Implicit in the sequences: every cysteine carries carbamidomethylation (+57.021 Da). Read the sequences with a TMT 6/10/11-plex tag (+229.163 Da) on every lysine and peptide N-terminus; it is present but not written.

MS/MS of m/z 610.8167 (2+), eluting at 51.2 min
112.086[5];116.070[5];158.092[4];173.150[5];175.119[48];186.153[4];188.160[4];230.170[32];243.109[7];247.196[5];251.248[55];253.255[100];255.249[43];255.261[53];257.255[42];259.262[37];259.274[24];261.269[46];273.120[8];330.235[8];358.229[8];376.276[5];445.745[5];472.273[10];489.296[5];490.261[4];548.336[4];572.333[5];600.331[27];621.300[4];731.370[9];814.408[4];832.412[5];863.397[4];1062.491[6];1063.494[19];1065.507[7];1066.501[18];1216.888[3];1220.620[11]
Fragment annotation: y1 +R 175.119; y4 +TVD 490.261; y5 +M 621.300; y7 +NQ 863.397; b1 +Q 358.229; b2 +N 472.273; b3 +Q 600.331; b4 +M 731.370; b5 +T 832.412; y1-NH3 158.092; y2-NH3 273.120; b5-H2O 814.408; a1 330.235; a3 572.333; parent 1220.620; imm. R-NH3 112.086; whole tag 230.170
Matches:
  QNQMTVDR (99%)
Mods: only the fixed ones
Elemental formula: C46[13C]4H86N15[15N]O17S
Theoretical neutral mass: 1219.6182 Da
Precursor error: +0.5 ppm
Bond coverage: 6 of 7
Order not fixed by the main ion series: V6-D7

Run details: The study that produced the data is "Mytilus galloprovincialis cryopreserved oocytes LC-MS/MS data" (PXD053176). The sample was taken from Mytilus galloprovincialis. Experimental condition: material: oocytes; multiplexed conditions: seawater control, DMSO 1.5 M, ethylene glycol 1.5 M, each cryoprotectant with flash freezing or monitored slow freezing; fraction: 2. The protease here was trypsin. Instrument of acquisition: LTQ Orbitrap Elite.